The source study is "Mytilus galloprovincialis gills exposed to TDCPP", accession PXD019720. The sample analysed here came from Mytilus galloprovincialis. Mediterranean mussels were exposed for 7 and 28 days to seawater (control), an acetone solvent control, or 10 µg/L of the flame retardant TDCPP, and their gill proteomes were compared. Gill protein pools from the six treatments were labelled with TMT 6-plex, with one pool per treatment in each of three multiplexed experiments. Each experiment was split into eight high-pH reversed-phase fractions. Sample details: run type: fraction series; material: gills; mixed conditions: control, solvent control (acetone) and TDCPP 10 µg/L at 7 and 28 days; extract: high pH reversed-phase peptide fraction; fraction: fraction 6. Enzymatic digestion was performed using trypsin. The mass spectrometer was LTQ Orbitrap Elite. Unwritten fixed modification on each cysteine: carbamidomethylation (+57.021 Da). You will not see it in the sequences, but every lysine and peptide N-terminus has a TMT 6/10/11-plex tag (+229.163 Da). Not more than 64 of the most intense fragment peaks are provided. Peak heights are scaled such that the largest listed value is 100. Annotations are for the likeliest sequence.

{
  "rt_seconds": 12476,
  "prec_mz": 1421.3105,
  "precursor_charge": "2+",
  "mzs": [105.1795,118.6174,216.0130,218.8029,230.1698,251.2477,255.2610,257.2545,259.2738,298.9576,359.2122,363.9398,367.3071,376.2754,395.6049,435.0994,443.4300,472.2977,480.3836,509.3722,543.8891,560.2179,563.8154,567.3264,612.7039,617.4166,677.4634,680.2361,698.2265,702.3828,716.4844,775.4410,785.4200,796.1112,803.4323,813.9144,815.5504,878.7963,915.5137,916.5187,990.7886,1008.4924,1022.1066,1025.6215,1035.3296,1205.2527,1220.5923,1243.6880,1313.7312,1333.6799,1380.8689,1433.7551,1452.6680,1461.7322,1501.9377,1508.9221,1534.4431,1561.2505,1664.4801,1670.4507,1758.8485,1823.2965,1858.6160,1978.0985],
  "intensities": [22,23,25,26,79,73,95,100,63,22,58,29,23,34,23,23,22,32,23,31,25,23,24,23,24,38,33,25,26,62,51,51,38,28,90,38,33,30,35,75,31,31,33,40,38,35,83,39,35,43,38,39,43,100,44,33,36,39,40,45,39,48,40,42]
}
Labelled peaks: 376.28: y1+ +K, 617.42: y3+ +LQ, 716.48: y4+ +V, 815.55: y5+ +V, 1380.87: y10+, 1508.92: y11+ +Q, 359.21: b1+ +E, 472.30: b2+ +I, 702.38: b4+ +TE, 803.43: b5+ +T, 916.52: b6+ +I, 1220.59: b9+ +CSG, 1333.68: b10+ +I, 1461.73: b11+ +Q, 785.42: b5-H2O+, 775.44: a5+, 230.17: whole tag
Proposed peptide: EITETICSGIQPLQNLVVLQK
Reliability: 0.99
Modified residues: only the fixed ones; Elemental formula: C120[13C]8H219N29[15N]2O38S; Explained intensity: 36%; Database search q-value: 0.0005; Observed mass: 2840.606 Da